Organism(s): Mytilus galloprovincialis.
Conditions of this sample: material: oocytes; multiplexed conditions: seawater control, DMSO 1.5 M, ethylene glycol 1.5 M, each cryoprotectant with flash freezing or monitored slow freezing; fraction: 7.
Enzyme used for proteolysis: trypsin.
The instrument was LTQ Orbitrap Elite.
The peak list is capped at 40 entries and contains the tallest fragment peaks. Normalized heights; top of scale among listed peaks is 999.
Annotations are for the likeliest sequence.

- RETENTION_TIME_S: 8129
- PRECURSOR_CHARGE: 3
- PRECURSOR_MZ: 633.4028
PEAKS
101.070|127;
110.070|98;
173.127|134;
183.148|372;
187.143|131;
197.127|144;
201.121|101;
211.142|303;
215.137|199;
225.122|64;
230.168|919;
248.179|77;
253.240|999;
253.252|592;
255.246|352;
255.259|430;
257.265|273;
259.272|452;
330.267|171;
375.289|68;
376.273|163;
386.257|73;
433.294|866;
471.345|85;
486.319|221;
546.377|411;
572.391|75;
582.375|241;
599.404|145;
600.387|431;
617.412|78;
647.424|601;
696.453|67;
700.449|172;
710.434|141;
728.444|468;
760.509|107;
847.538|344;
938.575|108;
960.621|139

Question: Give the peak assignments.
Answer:
- y1 +K(+229.16), 376.273
- y2 +G, 433.294
- y3 +L, 546.377
- y4 +T, 647.424
- y5 +L, 760.509
- y6 +S, 847.538
- y7 +L, 960.621
- b3 +ELK(+229.16), 600.387
- b4 +Q, 728.444
- b6 +PL, 938.575
- b2-H2O, 225.122
- b3-H2O, 582.375
- b4-H2O, 710.434
- a2, 215.137
- a3, 572.391
- a4, 700.449
- int(LK(+229.16)Q), 599.404
- int(LK(+229.16)QP), 696.453
- immonium Q, 101.070
- intact tag, 230.168

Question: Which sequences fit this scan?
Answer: {"ELK(+229.16)QPLLSLTLGK(+229.16)": "99%"}

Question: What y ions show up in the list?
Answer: y1, y2, y3, y4, y5, y6 and y7.

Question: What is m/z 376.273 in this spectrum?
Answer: m/z: 376.273 | Ion: y1 | Description: the last residue (K), charge 1+

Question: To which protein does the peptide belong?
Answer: Nucleophosmin 1 (MGAL_10B087379, A0A8B6CK33), residues 76 to 88.